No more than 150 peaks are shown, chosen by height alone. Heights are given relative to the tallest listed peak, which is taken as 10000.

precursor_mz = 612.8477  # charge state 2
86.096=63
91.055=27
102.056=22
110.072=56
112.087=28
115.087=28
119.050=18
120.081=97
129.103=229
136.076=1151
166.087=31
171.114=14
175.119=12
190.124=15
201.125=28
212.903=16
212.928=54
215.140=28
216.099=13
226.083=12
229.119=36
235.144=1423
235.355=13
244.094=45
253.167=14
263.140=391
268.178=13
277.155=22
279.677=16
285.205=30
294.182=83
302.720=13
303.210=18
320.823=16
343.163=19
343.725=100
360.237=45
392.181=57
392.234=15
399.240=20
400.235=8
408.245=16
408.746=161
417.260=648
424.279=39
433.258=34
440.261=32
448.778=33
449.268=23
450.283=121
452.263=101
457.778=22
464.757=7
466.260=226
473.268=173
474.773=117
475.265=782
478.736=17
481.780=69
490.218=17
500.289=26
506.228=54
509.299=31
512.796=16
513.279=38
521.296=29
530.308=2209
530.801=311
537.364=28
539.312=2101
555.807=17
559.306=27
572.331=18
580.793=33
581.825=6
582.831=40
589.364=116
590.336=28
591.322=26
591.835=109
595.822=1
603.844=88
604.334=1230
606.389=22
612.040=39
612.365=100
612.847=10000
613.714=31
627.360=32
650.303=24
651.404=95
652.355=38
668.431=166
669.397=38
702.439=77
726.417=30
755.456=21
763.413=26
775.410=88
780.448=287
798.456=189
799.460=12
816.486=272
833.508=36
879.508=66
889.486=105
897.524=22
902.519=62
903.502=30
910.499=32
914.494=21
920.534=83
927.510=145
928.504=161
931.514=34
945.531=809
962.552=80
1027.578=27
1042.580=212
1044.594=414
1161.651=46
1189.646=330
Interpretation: YVENIRRKF
Est. probability: 0.99
PTMs: none
Molecular formula: C56H89N17O14
Calculated mass: 1223.6775 Da
Mass error: +2.7 ppm
Matched intensity: 75%
Bond coverage: 7 of 8
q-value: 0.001
Protein match: MYND-type zinc finger-containing chromatin reader ZMYND8 (ZMYND8, Q9ULU4)
Residues: 349-357
Protein's organism: Homo sapiens
Stretches of unproven order: Y1-V2
Ion assignments: 86.096: L/I immonium, 102.056: E immonium, 112.087: R-NH3 immonium, 120.081: F immonium, 136.076: Y immonium, 166.087: y1, 201.125: int(VE-CO), 216.099: int(EN-CO), 226.083: int(EN-H2O), 229.119: int(VE), 235.144: a2, 244.094: int(EN), 263.140: b2, 277.155: y2-NH3, 285.205: int(RK), 294.182: y2, 343.163: int(VEN), 360.237: y5++, 392.181: b3, 408.746: y6-NH3++, 417.260: y6++, 433.258: y3-NH3, 450.283: y3, 466.260: b7++, 473.268: y7-NH3++, 481.780: y7++, 506.228: b4, 513.279: int(ENIR), 521.296: b8-H2O++, 530.308: b8++, 589.364: y4-NH3, 603.844: prec-H2O++, 604.334: prec-NH3++, 606.389: y4, 612.847: prec++, 702.439: y5-NH3, 775.410: b6, 816.486: y6-NH3, 833.508: y6, 914.494: b7-NH3, 931.514: b7, 945.531: y7-NH3, 962.552: y7, 1042.580: b8-NH3, 1044.594: y8-NH3

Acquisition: Derived from Homo sapiens. Sample details: extract: MHC class I immunoprecipitated peptides. Data were acquired on peptides that had not been treated with a protease. Data were collected on orbitrap.